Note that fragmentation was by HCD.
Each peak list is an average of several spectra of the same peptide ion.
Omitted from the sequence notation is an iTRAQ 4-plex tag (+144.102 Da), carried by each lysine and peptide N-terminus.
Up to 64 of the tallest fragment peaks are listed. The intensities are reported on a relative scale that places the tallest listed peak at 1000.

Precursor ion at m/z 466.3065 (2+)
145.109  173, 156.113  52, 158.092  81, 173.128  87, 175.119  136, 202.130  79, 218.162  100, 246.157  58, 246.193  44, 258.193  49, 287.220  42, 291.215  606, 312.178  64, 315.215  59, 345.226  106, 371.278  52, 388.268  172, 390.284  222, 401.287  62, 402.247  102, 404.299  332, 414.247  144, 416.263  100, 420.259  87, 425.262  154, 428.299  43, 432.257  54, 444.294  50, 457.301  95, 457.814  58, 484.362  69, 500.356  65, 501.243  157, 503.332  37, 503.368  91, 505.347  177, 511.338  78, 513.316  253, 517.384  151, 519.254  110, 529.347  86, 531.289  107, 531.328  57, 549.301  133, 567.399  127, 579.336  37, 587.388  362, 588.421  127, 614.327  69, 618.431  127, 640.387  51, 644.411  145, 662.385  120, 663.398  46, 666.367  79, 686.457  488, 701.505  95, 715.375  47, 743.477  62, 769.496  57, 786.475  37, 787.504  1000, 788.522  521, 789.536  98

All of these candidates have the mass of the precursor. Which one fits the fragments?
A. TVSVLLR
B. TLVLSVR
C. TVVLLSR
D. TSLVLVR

A. b and y ions matched to peaks: 10 for A, 3 for B, 6 for C and 3 for D.

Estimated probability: 99%
Marked peaks: 686.457 -> y6, 587.388 -> y5, 513.316 -> b4-H2O, 145.109 -> tag ion, 644.411 -> b5, 414.247 -> b3-H2O, 175.119 -> y1, 345.226 -> b2, 218.162 -> a1, 457.301 -> precursor-H2O++, 158.092 -> y1-NH3, 500.356 -> y4, 401.287 -> y3, 246.157 -> b1, 531.328 -> b4, 432.257 -> b3, 503.332 -> a4